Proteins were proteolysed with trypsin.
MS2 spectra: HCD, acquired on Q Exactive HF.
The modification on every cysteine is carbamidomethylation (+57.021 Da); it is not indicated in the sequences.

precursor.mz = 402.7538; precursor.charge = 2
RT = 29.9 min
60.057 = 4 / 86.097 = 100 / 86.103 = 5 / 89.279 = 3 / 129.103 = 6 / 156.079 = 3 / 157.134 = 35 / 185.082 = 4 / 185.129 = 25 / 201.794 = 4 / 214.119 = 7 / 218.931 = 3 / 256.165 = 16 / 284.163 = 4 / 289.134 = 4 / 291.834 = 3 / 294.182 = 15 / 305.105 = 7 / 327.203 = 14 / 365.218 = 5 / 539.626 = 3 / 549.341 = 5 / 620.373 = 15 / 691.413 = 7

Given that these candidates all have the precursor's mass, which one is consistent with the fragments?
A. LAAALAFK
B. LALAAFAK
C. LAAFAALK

The answer is A.

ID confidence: 99%
Identified fragments:
imm. L/I: 86.097
y1-H2O: 129.103
a2: 157.134
b2: 185.129
internal-AAA: 214.119
b3: 256.165
y2: 294.182
b4: 327.203
y3: 365.218
y5: 549.341
y6: 620.373
y7: 691.413